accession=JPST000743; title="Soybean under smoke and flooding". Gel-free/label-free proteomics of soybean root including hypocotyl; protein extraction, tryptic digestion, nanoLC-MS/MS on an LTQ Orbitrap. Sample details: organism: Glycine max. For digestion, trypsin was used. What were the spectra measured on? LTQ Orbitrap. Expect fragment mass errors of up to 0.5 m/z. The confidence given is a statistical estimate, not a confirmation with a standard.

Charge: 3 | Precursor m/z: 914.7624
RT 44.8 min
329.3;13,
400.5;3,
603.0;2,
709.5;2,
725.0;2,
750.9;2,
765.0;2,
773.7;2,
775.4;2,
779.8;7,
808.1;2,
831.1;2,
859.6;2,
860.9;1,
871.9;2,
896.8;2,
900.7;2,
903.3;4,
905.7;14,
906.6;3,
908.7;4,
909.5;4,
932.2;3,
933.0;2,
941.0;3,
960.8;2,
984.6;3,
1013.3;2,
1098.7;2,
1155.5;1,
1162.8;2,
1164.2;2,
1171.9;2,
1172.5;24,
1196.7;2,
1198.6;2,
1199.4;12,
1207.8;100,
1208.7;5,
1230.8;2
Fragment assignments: [(329.3, "y3 +PGR"), (400.5, "y4 +A"), (941.0, "b16^2+"), (984.6, "b17^2+ +S"), (1098.7, "b20^2+ +GGN"), (1172.5, "b21^2+ +F"), (1207.8, "b22^2+ +A")]
Leading candidate: HWVTLNEPYGYSVNGYSGGNFAPGR
Match confidence: 90%
PTMs: none | Precursor mass error: +1.1 ppm | Backbone bonds with an ion: 5 of 24 | Neutral mass: 2741.265 Da | Stretches of unproven order: H1-Y16, G18-N20, P23-R25